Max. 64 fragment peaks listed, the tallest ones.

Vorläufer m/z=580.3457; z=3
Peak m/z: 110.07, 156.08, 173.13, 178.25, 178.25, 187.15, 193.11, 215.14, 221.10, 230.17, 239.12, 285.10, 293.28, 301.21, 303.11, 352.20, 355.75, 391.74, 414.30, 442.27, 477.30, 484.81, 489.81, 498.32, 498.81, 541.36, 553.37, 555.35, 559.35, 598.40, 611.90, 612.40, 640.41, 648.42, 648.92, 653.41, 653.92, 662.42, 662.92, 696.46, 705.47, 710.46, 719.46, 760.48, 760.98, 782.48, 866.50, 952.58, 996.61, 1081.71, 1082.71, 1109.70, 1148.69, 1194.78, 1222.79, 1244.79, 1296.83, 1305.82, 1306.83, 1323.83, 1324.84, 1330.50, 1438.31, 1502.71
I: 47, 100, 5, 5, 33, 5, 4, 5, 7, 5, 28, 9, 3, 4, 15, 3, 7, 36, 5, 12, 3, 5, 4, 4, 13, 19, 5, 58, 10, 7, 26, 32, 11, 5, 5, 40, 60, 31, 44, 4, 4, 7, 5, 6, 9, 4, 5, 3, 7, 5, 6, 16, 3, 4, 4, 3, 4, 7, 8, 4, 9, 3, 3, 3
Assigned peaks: 110.07 imm(H), 156.08 y1, 187.15 int. TI-CO, 215.14 int. TI, 230.17 tag ion, 239.12 y2-CH4SO, 285.10 y2-H2O, 301.21 b1, 303.11 y2, 352.20 y3-CH4SO, 391.74 b5^2, 414.30 b2, 442.27 b6^2, 489.81 b7-H2O^2, 498.81 b7^2, 553.37 b3-NH3, 555.35 b8^2, 611.90 b9^2, 612.40 b9^2 M+1, 653.41 b10-H2O^2, 653.92 b10-H2O^2 M+1, 662.42 b10^2, 662.92 b10^2 M+1, 782.48 b5, 866.50 b6-NH3, 996.61 b7, 1081.71 a8, 1082.71 a8 M+1, 1109.70 b8, 1222.79 b9, 1305.82 b10-H2O, 1306.83 b10-H2O M+1, 1323.83 b10
Assignment: (tmt)-AIRPDTILITIM(ox)H (0.99)
PTMs: a TMT 6/10/11-plex tag on the N-terminus and oxidation on M12
Backbone bonds with an ion: 10 of 12
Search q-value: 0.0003
Protein's organism: Desulfitobacterium hafniense
Observed mass: 1738.015 Da
Cleavage: one end was not made by the enzyme
Residues the ladder does not order: R3-D5

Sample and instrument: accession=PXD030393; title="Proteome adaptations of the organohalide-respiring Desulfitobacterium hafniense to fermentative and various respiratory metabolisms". Species of origin: Desulfitobacterium hafniense DCB-2. Experimental condition: strain: DCB-2; material: cells; extract: OFF-Gel peptide fraction; fraction: 10. Enzymatic digestion was performed using trypsin. Mass spectrometer Orbitrap Fusion Lumos, fragmentation HCD.